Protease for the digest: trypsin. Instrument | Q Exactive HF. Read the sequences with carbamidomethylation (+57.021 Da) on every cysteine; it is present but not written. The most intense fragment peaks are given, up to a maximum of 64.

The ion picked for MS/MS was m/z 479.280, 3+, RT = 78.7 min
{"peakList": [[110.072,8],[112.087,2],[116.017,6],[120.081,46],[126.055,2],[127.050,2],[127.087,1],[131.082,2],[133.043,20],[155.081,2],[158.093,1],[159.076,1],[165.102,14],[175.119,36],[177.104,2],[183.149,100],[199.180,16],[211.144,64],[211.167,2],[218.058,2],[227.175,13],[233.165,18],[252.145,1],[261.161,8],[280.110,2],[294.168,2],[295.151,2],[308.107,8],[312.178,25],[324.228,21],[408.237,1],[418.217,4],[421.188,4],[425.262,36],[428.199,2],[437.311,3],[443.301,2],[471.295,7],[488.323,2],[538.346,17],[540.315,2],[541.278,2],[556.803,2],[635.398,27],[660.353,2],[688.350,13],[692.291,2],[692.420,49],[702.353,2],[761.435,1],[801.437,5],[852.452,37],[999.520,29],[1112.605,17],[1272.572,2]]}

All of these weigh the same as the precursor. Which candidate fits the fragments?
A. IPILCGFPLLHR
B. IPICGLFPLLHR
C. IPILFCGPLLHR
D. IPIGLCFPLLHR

The peptide is IPILFCGPLLHR (C). Number of matched b and y ions: 12 for A, 11 for B, 14 for C and 10 for D.

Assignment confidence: confident, 99%
Fragment annotation: 175.119 -> y1 +R, 312.178 -> y2 +H, 425.262 -> y3 +L, 538.346 -> y4 +L, 635.398 -> y5 +P, 692.420 -> y6 +G, 852.452 -> y7 +C, 999.520 -> y8 +F, 1112.605 -> y9 +L, 556.803 -> y9^2, 211.144 -> b2 +IP, 324.228 -> b3 +I, 437.311 -> b4 +L, 801.437 -> b7 +FCG, 158.093 -> y1-NH3, 294.168 -> y2-H2O, 295.151 -> y2-NH3, 408.237 -> y3-NH3, 261.161 -> y4-NH3^2, 418.217 -> y7-NH3^2, 183.149 -> a2, 127.087 -> internal GP-CO, 155.081 -> internal GP, 199.180 -> internal IL-CO, 218.058 -> internal CG, 227.175 -> internal IL, 280.110 -> internal FC-CO, 308.107 -> internal FC, 421.188 -> internal LFC, 428.199 -> internal CGPL, 471.295 -> internal PILF, 688.350 -> internal PILFCG, 110.072 -> Imm-H, 112.087 -> Imm-R-NH3, 120.081 -> Imm-F, 133.043 -> Imm-C(cam)